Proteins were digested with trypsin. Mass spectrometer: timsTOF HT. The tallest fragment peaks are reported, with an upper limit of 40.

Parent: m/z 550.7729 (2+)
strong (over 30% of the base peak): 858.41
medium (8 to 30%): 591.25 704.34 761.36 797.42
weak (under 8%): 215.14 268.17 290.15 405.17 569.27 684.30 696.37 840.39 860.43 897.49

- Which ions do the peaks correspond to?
  290.15 [y2 +DR], 405.17 [y3 +D], 591.25 [y4 +W], 704.34 [y5 +I], 761.36 [y6 +G], 858.41 [y7 +P], 696.37 [b6], 840.39 [y7-H2O], 215.14 [a2], 268.17 [int. PGI], 569.27 [int. PGIWD], 684.30 [int. PGIWDD]

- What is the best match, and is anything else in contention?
  LEPGIWDDR (99%)

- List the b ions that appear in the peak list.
  b6.

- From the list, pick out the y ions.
  y2, y3, y4, y5, y6 and y7.